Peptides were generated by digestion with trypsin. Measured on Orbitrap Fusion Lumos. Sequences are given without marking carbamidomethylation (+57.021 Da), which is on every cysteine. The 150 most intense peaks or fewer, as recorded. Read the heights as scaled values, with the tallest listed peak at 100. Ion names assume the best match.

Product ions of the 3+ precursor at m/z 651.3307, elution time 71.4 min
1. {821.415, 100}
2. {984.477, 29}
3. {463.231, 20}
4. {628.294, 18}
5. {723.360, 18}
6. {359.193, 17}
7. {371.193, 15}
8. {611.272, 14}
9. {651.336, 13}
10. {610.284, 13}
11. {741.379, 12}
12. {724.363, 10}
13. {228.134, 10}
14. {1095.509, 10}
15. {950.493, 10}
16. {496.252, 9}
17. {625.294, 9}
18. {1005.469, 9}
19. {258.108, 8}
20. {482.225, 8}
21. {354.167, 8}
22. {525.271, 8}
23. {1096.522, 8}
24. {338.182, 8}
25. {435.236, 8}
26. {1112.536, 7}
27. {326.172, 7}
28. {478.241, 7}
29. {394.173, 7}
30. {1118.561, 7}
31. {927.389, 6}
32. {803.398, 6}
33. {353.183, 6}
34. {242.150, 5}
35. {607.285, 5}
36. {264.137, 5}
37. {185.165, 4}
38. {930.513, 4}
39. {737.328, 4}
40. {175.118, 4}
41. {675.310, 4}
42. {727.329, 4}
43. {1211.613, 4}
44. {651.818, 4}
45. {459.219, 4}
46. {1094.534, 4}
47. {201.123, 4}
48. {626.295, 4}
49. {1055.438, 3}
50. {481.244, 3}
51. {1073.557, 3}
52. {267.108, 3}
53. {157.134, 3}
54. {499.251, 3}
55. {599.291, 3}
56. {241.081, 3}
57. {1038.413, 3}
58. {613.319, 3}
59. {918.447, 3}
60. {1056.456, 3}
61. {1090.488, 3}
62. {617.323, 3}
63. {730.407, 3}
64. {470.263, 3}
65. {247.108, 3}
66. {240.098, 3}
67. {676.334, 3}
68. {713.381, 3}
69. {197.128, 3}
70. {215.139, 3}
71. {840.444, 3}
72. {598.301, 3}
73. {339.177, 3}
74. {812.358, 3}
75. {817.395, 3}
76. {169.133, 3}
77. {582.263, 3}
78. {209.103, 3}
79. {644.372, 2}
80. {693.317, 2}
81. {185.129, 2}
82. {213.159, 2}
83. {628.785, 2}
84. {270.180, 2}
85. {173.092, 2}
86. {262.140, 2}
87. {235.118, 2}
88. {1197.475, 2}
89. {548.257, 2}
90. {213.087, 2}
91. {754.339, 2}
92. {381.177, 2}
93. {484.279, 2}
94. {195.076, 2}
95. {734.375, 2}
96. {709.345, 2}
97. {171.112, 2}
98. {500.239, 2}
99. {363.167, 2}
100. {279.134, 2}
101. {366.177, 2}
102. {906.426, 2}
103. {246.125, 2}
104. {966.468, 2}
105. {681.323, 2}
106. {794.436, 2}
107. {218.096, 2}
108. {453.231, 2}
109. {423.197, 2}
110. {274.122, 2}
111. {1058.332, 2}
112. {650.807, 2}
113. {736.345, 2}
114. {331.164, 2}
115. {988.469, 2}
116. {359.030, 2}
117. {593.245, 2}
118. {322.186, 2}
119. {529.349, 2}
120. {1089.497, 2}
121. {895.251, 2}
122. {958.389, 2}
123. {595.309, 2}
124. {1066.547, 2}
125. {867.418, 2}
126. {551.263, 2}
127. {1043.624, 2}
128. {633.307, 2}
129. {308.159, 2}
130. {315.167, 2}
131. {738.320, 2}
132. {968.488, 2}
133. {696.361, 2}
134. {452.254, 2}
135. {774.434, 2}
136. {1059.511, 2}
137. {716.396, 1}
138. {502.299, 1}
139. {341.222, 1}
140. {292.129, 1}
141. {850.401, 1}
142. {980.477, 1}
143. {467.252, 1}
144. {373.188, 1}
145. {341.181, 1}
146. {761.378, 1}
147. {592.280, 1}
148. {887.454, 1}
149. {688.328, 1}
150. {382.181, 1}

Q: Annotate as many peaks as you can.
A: 262.140 [y2], 359.193 [y3], 496.252 [y4], 625.294 [y5], 821.415 [y7], 984.477 [y8], 1112.536 [y9], 1211.613 [y10], 258.108 [b2], 371.193 [b3], 499.251 [b4], 628.294 [b5], 741.379 [b6], 840.444 [b7], 341.181 [y3-H2O], 478.241 [y4-H2O], 607.285 [y5-H2O], 803.398 [y7-H2O], 966.468 [y8-H2O], 1094.534 [y9-H2O], 1095.509 [y9-NH3], 548.257 [y9-NH3++], 240.098 [b2-H2O], 241.081 [b2-NH3], 353.183 [b3-H2O], 354.167 [b3-NH3], 481.244 [b4-H2O], 482.225 [b4-NH3], 610.284 [b5-H2O], 611.272 [b5-NH3], 950.493 [b8-H2O], 713.381 [a6], 169.133 [int PV-CO], 185.165 [int LV-CO], 197.128 [int PV], 213.087 [int PD], 213.159 [int LV], 228.134 [int VQ], 235.118 [int HP], 242.150 [int LQ], 267.108 [int EH], 292.129 [int QY], 308.159 [int PVE-H2O], 326.172 [int PVE], 366.177 [int VEH], 463.231 [int PVEH], 470.263 [int QELV], 484.279 [int LQEL], 500.239 [int ELQE], 675.310 [int PVEHPD], 626.295 [y5 M+1], 1096.522 [y9-NH3 M+1]

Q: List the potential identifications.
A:
- QELQELVQYPVEHPDK (99%)

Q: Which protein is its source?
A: vesicle-fusing ATPase (g.33292, A0A1B6FUT9, Cuerna arida), residues 485 to 500.

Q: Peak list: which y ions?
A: y2, y3, y4, y5, y7, y8, y9 and y10.